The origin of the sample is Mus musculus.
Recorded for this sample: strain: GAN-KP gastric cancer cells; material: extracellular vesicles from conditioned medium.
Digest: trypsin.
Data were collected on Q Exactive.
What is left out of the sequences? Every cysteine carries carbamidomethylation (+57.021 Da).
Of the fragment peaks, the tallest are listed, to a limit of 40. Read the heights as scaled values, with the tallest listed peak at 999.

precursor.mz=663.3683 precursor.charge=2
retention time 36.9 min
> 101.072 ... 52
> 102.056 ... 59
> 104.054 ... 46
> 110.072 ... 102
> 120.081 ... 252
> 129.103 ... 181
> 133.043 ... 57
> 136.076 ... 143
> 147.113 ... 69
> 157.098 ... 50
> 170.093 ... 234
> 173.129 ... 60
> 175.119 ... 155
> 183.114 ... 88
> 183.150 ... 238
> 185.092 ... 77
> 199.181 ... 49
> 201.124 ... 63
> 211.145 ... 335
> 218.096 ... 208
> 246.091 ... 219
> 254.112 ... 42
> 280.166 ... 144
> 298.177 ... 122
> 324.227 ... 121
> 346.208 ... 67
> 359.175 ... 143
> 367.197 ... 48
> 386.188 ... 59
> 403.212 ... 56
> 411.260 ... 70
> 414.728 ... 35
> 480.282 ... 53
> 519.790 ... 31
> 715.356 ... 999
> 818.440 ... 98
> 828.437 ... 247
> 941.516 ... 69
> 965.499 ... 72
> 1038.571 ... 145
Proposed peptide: LSSPLLPSQPMR
Assignment confidence: secure, 99%
Mods: none
Calculated monoisotopic mass: 1324.7173 Da
Share of listed intensity explained: 63%
Cleavages seen: 7 of 11
From protein: V-set and immunoglobulin domain-containing protein 10 (Vsig10, D3YX43)
Protein's organism: Mus musculus
Order taken from the database: L1-S2, P7-Q9, P10-M11
Ion assignments:
y1 +R 175.12
y3 +PM 403.21
y6 +PSQ 715.36
y7 +L 828.44
y7++ 414.73
y8 +L 941.52
y9 +P 1038.57
y9++ 519.79
b2 +LS 201.12
y3-NH3 386.19
b2-H2O 183.11
b4-H2O 367.20
b5-H2O 480.28
a2 173.13
SP-CO internal 157.10
PL-CO internal 183.15
SP internal 185.09
PL internal 211.15
SPL-H2O internal 280.17
SPL internal 298.18
PLL internal 324.23
SPLL internal 411.26
immonium Q 101.07
immonium M 104.05